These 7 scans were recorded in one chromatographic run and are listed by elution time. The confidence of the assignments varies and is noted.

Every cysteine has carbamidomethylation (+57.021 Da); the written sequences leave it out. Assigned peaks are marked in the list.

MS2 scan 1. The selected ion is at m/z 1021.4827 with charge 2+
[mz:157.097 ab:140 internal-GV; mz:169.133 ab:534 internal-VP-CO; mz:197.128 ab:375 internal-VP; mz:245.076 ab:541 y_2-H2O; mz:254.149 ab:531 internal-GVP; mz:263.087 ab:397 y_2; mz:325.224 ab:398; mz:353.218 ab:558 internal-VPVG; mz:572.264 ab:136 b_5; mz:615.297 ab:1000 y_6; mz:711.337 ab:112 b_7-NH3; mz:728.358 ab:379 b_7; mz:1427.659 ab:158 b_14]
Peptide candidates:
- KAEQDGVPDTESAVPVGVED 0.60

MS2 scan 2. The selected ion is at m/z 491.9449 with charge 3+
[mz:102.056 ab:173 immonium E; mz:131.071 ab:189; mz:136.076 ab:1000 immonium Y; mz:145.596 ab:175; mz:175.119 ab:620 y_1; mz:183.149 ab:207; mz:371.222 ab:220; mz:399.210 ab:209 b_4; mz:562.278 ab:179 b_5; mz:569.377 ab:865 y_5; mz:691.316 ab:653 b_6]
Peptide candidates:
- RGNAYELTPLALR 0.90
Bonds covered: 5 of 12

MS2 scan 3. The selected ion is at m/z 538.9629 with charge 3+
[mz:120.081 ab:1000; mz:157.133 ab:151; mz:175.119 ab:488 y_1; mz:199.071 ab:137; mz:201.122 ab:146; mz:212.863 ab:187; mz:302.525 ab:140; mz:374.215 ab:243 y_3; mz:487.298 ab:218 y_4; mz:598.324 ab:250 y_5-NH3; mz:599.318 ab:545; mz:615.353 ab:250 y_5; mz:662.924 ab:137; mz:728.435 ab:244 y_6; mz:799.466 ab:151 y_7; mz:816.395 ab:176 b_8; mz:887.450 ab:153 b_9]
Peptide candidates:
- RAGMLASEALQLAQR 0.90
Bonds covered: 6 of 14

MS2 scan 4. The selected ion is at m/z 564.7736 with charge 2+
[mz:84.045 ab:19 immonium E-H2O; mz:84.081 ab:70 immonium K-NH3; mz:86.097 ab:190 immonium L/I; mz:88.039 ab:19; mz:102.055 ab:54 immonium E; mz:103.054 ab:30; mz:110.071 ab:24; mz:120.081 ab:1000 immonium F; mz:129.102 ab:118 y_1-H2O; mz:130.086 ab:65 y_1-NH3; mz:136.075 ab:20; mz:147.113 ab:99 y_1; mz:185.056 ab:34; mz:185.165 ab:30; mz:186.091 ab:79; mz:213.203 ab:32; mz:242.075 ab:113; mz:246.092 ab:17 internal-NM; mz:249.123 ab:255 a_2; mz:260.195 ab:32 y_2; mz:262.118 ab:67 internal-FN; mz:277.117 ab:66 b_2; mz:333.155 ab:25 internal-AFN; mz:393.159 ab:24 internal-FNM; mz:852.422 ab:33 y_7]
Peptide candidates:
- FEEAFNMLK 0.90
Bonds covered: 3 of 8

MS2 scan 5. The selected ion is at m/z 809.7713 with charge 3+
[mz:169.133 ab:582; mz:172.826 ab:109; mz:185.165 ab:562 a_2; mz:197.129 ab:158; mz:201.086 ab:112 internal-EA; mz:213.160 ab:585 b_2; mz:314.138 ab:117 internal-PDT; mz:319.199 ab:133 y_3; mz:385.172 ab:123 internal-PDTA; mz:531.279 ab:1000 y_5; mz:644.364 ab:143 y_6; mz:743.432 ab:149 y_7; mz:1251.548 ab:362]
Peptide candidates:
- IVIQQVEAEQTTSSGLVIPDTAK 0.60

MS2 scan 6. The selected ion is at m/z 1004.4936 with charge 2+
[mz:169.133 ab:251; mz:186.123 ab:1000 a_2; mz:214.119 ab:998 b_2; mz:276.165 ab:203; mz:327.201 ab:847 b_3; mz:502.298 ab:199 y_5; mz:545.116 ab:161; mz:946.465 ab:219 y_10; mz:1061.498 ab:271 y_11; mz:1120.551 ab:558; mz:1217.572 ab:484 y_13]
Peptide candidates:
- NVLMGYLGVDSNAGDQAGVK 0.90
Bonds covered: 6 of 19

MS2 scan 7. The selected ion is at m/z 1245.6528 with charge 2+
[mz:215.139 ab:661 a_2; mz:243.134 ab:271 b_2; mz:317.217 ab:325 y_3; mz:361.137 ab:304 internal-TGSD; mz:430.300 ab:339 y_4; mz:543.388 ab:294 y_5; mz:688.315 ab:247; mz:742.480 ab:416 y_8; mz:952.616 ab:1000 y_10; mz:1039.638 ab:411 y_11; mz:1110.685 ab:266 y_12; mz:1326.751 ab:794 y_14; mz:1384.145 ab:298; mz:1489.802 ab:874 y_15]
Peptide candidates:
- EIATGSDLDVYSEASPLGAAILGLK 0.90
Bonds covered: 10 of 24

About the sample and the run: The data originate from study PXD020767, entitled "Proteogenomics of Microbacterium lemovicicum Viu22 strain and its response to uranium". The sample under study is from Microbacterium sp. LEw-1055. Shotgun proteomics of the bacterium Microbacterium lemovicicum Viu22 exposed to 10 µM uranyl nitrate versus an untreated control, sampled at 30 min, 4 h and 24 h. Proteins were identified against a database derived from the strain's complete genome. Proteins separated by SDS-PAGE, bands sliced and digested with trypsin; peptides analysed by nanoLC-MS/MS on a Q Exactive HF with a 180-min gradient. Cleavage enzyme: trypsin. The measurements were made on Q Exactive HF.